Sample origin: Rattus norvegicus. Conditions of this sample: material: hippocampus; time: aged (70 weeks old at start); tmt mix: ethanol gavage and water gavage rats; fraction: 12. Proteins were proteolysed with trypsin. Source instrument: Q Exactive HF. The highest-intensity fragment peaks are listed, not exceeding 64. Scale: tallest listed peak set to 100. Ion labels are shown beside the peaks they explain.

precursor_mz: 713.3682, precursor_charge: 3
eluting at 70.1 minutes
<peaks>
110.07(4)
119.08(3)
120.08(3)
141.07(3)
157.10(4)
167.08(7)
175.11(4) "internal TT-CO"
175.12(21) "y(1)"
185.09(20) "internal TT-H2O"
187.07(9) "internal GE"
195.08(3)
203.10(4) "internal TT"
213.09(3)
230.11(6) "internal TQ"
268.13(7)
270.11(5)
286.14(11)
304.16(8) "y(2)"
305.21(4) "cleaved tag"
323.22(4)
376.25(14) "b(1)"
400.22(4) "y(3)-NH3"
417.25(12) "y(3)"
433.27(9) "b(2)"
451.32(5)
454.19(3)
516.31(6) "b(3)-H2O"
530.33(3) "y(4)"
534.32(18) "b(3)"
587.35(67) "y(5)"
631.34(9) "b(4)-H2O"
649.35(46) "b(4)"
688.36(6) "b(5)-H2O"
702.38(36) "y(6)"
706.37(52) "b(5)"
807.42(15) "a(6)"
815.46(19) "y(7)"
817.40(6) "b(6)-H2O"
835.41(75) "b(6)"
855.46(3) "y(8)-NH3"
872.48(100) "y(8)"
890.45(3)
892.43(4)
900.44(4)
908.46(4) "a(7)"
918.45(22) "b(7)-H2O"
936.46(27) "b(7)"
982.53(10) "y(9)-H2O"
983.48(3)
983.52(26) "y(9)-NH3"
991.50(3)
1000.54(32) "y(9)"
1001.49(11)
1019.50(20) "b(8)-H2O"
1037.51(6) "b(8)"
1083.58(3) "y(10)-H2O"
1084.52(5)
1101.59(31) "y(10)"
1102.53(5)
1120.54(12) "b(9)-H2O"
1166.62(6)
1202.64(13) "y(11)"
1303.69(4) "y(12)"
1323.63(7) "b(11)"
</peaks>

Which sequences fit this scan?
{"[TMTpro]-AGTDGETTTQGLDGLLER": 0.99}

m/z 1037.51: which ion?
m/z 1037.51 is due to b(8), that is, the first 8 residues (AGTDGETT), charge 1+.

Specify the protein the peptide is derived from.
Fructose-bisphosphate aldolase C (Aldoc, P09117), residues 117 to 134.

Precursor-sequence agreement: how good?
Calc. m/z 713.3681, error +0.2 ppm.